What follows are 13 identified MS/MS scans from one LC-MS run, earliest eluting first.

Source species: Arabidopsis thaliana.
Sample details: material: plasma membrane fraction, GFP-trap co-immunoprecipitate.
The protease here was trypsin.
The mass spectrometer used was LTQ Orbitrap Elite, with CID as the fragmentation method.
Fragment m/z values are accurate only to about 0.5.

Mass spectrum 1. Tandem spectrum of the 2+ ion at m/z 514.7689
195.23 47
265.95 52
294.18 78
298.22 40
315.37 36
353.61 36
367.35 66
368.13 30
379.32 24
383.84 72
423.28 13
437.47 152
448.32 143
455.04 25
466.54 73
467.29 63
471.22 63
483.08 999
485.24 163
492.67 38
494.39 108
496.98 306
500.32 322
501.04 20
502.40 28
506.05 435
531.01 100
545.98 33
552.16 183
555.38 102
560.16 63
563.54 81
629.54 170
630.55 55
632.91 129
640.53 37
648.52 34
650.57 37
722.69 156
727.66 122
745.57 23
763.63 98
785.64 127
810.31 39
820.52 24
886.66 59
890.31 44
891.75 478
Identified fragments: 379.32 [y3 +M(ox)GR] | 563.54 [y5 +AI] | 763.63 [y7 +SI] | 891.75 [y9 +GA] | 195.23 [b2 +HG] | 466.54 [b5 +ASI] | 650.57 [b7 +AI] | 745.57 [y7-H2O] | 437.47 [y9-H2O(2+)] | 448.32 [b5-H2O] | 506.05 [precursor-H2O(2+)]
Sequence: HGASIAIM(ox)GR [secure]
Calculated mass: 1027.5233 Da; Bonds covered: 5 of 9; Measured neutral mass: 1027.523 Da

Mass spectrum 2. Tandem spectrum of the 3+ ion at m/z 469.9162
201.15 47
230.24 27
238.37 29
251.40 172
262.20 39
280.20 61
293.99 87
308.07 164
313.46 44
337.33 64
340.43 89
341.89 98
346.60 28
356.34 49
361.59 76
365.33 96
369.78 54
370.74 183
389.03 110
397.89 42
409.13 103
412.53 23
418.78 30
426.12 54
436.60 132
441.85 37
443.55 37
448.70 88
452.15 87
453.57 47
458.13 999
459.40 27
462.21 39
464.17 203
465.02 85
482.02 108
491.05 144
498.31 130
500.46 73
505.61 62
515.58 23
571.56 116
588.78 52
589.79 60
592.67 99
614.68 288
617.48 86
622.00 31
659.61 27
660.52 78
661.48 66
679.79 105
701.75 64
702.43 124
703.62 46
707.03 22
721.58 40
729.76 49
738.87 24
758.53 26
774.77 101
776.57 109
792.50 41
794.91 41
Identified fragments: 505.61 [y5] | 592.67 [y6 +S] | 679.79 [y7 +S] | 340.43 [y7(2+)] | 491.05 [y10(2+) +SVD] | 515.58 [b5] | 614.68 [b6 +V] | 308.07 [b6(2+)] | 729.76 [b7 +D] | 409.13 [b8(2+) +S]
Sequence: TKVVSVDSSSDGVK [probable]
Calculated mass: 1406.7253 Da; Bonds covered: 6 of 13; Measured neutral mass: 1406.727 Da

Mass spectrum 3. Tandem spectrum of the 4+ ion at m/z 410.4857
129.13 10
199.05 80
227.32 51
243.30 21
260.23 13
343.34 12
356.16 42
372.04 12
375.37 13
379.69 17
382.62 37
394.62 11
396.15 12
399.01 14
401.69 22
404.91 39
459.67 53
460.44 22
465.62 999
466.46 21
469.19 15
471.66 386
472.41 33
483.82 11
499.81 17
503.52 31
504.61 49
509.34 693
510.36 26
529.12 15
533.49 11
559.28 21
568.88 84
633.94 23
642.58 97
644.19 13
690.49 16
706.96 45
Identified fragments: 404.91 [y7(2+)] | 568.88 [y10(2+) +AEK] | 642.58 [y11(2+) +F] | 706.96 [y12(2+) +E] | 471.66 [y12(3+)] | 227.32 [b2 +II] | 503.52 [b4 +EF] | 243.30 [y2-NH3] | 509.34 [y4-NH3 or y13(3+)]
Sequence: IIEFAEKPKGEHLK [secure]
Calculated mass: 1637.9141 Da; Bonds covered: 4 of 13; Measured neutral mass: 1637.914 Da

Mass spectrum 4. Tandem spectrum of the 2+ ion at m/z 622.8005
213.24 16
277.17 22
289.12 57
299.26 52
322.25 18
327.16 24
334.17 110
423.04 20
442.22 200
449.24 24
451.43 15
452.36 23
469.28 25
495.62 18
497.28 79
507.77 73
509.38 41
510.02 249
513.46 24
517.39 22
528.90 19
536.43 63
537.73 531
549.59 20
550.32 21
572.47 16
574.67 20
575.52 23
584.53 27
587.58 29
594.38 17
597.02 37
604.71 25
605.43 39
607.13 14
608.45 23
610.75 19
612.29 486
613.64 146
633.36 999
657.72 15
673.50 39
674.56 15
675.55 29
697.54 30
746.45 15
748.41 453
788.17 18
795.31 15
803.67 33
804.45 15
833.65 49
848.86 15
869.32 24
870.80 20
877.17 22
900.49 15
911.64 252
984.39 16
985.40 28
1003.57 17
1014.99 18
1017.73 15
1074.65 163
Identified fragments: 536.43 [y4] | 633.36 [y5 +P] | 748.41 [y6 +D] | 911.64 [y7 +Y] | 1074.65 [y8 +Y] | 537.73 [y8(2+)] | 334.17 [b3 +AVY] | 497.28 [b4 +Y] | 612.29 [b5 +D] | 469.28 [a4] | 613.64 [precursor-H2O(2+)]
Sequence: AVYYDPPYTR [secure]
Calculated mass: 1243.5873 Da; Bonds covered: 5 of 9; Measured neutral mass: 1243.586 Da

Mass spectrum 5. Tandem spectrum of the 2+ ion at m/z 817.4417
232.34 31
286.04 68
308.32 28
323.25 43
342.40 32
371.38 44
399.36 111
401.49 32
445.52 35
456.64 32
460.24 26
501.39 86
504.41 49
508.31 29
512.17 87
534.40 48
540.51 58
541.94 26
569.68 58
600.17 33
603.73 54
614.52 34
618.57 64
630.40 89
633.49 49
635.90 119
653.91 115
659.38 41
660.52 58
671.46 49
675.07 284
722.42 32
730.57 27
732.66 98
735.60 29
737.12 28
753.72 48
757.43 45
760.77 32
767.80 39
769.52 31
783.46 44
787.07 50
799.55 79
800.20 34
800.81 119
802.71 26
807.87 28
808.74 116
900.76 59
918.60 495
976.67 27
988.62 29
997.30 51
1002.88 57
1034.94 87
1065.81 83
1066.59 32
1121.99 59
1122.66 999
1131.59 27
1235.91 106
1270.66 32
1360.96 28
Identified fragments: 918.60 [y9] | 1065.81 [y10 +F] | 1122.66 [y11 +G] | 1235.91 [y12 +I] | 618.57 [y12(2+)] | 675.07 [y13(2+) +I] | 732.66 [y14(2+) +D] | 399.36 [b4] | 512.17 [b5 +I] | 1131.59 [b12] | 614.52 [y5-H2O] | 371.38 [a4] | 808.74 [precursor-H2O(2+)]
Sequence: AVDIIGFGTGAEVEKK [secure]
Calculated mass: 1632.8723 Da; Bonds covered: 7 of 15; Measured neutral mass: 1632.869 Da

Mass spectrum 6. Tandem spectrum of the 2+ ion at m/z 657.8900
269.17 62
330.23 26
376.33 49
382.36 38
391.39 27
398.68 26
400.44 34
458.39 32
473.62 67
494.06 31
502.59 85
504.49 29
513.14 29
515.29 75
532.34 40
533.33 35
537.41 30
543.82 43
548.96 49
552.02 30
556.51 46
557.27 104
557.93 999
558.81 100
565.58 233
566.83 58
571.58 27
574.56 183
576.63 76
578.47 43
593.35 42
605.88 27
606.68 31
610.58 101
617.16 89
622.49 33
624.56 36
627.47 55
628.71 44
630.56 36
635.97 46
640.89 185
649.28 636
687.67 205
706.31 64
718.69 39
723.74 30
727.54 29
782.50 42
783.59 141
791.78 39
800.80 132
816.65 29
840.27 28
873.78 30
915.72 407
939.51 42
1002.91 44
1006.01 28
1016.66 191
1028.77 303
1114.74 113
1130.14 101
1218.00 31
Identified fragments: 473.62 [y4] | 574.56 [y5 +T] | 687.67 [y6 +L] | 800.80 [y7 +I] | 915.72 [y8 +D] | 1028.77 [y9 +I] | 1130.14 [y10 +T] | 565.58 [y10(2+)] | 400.44 [b4] | 783.59 [y7-NH3] | 269.17 [b3-H2O] | 382.36 [b4-H2O] | 610.58 [b6-H2O] | 723.74 [b7-H2O] | 649.28 [precursor-H2O(2+)]
Sequence: NATIDILTGLKR [secure]
Calculated mass: 1313.7667 Da; Bonds covered: 7 of 11; Measured neutral mass: 1313.765 Da

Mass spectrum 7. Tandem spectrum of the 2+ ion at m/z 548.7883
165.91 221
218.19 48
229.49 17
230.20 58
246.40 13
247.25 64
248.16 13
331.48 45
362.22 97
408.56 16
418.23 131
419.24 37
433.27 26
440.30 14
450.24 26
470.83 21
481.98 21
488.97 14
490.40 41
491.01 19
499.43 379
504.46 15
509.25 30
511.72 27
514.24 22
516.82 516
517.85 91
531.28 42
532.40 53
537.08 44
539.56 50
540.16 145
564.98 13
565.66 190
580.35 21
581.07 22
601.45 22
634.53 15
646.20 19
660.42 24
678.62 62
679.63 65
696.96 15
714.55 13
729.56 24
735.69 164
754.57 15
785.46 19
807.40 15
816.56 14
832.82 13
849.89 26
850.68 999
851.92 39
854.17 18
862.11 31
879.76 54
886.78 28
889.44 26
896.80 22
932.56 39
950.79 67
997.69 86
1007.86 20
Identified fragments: 218.19 [y2 +AK] | 331.48 [y3 +L] | 418.23 [y4 +S] | 565.66 [y5 +F] | 678.62 [y6 +L] | 735.69 [y7 +G] | 850.68 [y8 +D] | 997.69 [y9 +M(ox)] | 499.43 [y9(2+)] | 247.25 [b2 +VM(ox)] | 362.22 [b3 +D] | 532.40 [b5 +GL] | 679.63 [b6 +F] | 879.76 [b8 +SL] | 950.79 [b9 +A] | 932.56 [b9-H2O] | 540.16 [precursor-H2O(2+)]
Sequence: VM(ox)DGLFSLAK [secure]
Calculated mass: 1095.5634 Da; Bonds covered: 9 of 9; Measured neutral mass: 1095.562 Da

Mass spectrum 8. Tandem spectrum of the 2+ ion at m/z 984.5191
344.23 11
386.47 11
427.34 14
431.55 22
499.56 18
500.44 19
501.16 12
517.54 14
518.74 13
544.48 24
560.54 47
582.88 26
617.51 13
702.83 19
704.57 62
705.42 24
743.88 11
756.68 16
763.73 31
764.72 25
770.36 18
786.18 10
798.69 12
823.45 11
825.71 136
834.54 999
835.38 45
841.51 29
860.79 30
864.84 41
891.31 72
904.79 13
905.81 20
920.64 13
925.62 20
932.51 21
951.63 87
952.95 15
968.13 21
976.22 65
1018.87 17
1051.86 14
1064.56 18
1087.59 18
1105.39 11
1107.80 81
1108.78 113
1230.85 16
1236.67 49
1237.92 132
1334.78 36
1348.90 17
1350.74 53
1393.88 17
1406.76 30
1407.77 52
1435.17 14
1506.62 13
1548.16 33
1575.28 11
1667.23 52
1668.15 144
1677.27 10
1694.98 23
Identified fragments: 763.73 [y6] | 1107.80 [y10] | 1236.67 [y11 +E] | 1406.76 [y13 +GL] | 1667.23 [y15 +PY] | 544.48 [b5-H2O] | 1334.78 [b13-H2O] | 704.57 [a7]
Sequence: TSIPYGLEGGTEFVLEKK [probable]
Calculated mass: 1967.0252 Da; Bonds covered: 5 of 17; Measured neutral mass: 1967.024 Da

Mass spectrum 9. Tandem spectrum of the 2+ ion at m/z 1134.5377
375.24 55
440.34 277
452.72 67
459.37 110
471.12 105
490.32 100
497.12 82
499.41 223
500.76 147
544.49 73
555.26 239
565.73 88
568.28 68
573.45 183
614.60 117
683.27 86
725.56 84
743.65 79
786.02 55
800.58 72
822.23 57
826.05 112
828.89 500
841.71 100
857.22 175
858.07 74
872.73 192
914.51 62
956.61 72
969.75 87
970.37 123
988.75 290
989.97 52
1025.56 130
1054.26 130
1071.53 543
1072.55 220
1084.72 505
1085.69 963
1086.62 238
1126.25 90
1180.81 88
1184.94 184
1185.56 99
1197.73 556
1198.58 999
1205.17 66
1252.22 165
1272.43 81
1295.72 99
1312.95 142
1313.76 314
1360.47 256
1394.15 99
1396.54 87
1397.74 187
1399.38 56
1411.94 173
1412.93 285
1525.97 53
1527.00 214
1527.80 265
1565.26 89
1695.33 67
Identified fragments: 573.45 [y5] | 743.65 [y7 +GL] | 872.73 [y8 +E] | 1084.72 [y10 +PD] | 1197.73 [y11 +L] | 1312.95 [y12 +D] | 1411.94 [y13 +V] | 1527.00 [y14 +D] | 499.41 [b4] | 614.60 [b5 +D] | 956.61 [b8 +KDV] | 1071.53 [b9 +D] | 1184.94 [b10 +L] | 1396.54 [b12 +PD] | 1525.97 [b13 +E] | 1180.81 [y11-NH3] | 1295.72 [y12-NH3] | 725.56 [b6-NH3 or y7-H2O] | 969.75 [y9-H2O or b17(2+)] | 1072.55 [b9 isotope]
Sequence: (pyro)-QC(cam)NLDKDVDLPDEGLELSPK [secure]
Calculated mass: 2267.0627 Da; Bonds covered: 10 of 19; Measured neutral mass: 2267.061 Da

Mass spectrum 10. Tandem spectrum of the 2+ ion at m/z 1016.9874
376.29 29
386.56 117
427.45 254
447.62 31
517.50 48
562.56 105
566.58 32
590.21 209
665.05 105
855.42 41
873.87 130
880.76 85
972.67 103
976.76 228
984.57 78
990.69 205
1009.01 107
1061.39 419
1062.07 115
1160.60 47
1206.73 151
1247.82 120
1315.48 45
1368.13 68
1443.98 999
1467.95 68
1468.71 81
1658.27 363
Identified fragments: 566.58 [y4] | 990.69 [y7 +YNF] | 1061.39 [y8 +A] | 1160.60 [y9 +V] | 1247.82 [y10 +S] | 1443.98 [y12 +PV] | 1658.27 [y14 +DV] | 376.29 [b3 +M(ox)EV] | 590.21 [b5 +DV] | 873.87 [b8 +PVS] | 972.67 [b9 +V] | 1206.73 [b11 +AY] | 1467.95 [b13 +NF] | 386.56 [y3-NH3] | 665.05 [y11-H2O(2+)] | 855.42 [b8-H2O] | 562.56 [a5]
Sequence: M(ox)EVDVPVSVAYNFYLDR [secure]
Calculated mass: 2031.9612 Da; Bonds covered: 8 of 16; Measured neutral mass: 2031.960 Da

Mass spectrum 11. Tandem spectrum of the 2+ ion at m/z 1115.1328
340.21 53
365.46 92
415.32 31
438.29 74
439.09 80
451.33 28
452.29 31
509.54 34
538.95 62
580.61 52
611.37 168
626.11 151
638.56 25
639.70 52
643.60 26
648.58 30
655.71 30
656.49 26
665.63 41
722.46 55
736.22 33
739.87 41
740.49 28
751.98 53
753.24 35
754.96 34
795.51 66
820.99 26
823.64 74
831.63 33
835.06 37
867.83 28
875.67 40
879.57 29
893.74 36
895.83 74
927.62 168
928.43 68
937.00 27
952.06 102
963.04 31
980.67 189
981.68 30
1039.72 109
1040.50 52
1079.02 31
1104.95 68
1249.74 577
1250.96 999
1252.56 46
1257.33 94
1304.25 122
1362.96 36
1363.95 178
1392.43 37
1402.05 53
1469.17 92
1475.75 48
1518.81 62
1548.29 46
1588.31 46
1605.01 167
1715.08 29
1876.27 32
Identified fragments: 1039.72 [y9] | 1249.74 [y11 +PL] | 980.67 [b10] | 1518.81 [b15] | 1715.08 [y16-NH3] | 981.68 [b10 isotope]
Sequence: DLVLGQGALIPLLSQLNEHAK [probable]
Calculated mass: 2228.2529 Da; Bonds covered: 3 of 20; Measured neutral mass: 2228.251 Da

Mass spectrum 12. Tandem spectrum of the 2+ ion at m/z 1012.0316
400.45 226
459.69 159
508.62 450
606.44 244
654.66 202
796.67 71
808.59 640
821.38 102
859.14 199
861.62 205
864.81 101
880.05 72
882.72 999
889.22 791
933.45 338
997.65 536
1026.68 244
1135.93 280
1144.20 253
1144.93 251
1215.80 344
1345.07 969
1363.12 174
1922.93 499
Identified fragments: 654.66 [y6] | 882.72 [y8 +EV] | 997.65 [y9 +D] | 1144.93 [y10 +F] | 1215.80 [y11 +A] | 1363.12 [y12 +F] | 933.45 [y16(2+)] | 808.59 [b7] | 1026.68 [b9 +AF] | 864.81 [y8-H2O] | 861.62 [b8-H2O]
Sequence: ASFELIFAFDEVISLGHK [probable]
Calculated mass: 2022.0462 Da; Bonds covered: 7 of 17; Measured neutral mass: 2022.049 Da

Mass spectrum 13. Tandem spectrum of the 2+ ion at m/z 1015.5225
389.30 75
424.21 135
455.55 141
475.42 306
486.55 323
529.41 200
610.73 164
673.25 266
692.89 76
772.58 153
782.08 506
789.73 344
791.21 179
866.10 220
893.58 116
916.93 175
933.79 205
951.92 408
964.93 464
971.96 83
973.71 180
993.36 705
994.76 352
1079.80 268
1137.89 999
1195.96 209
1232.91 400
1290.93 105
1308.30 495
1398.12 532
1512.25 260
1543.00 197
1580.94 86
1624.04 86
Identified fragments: 610.73 [y5] | 951.92 [y8 +EVI] | 1137.89 [y10 +AD] | 1398.12 [y12 +FI] | 1624.04 [y14 +IL] | 893.58 [b7] | 964.93 [b8 +A] | 1079.80 [b9 +D] | 1580.94 [b13] | 791.21 [b13(2+)] | 933.79 [y8-H2O] | 389.30 [b3-H2O] | 1290.93 [b11-NH3]
Sequence: KYDILFIADEVIC(cam)AFGR [probable]
Calculated mass: 2029.0343 Da; Bonds covered: 7 of 16; Measured neutral mass: 2029.030 Da